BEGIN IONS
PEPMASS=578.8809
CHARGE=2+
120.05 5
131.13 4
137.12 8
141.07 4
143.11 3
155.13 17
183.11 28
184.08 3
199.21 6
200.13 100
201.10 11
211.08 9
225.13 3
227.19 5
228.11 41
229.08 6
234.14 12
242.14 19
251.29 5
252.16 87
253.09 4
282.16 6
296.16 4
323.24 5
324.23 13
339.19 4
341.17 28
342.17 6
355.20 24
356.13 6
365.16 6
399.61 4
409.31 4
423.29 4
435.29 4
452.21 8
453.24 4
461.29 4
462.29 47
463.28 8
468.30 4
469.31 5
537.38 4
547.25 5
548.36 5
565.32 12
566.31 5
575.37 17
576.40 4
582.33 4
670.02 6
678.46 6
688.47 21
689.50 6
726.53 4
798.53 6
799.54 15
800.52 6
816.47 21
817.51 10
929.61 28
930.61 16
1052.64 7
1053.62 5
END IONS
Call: NLLQLLPIPK[Label:13C(6)15N(2)] (confidence 0.99)
Modified residues: a heavy SILAC label on K10; Chemical formula: C49[13C]6H97N11[15N]2O13; Calculated mass: 1155.7471 Da; Cleavages seen: 8 of 9; Taxon: Homo sapiens; Neutral mass: 1155.747 Da
Matched peaks: a2 200.13, y2 252.16, y4 462.29, b2 228.11, y8 929.61, b3 341.17, y7 816.47, y6 688.47, y5 575.37, y1 155.13, y8 iso1 930.61, y7-NH3 799.54, b3-NH3 324.23, b5-NH3 565.32, y2-H2O 234.14, y7 iso1 817.51, b2-NH3 211.08, y4 iso1 463.28, b4-NH3 452.21, y1-H2O 137.12, y7-H2O 798.53, y6 iso1 689.50, b6-NH3 678.46, y3 365.16, y7-NH3 iso1 800.52, b4 469.31, b3-H2O 323.24, b5-NH3 iso1 566.31, b5 582.33, y5 iso1 576.40

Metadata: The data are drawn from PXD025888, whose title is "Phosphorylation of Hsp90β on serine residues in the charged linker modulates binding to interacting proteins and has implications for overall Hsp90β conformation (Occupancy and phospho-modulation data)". The sample is from Homo sapiens. Measured on Orbitrap Fusion. The fragment scans are low resolution (about ±0.5 m/z).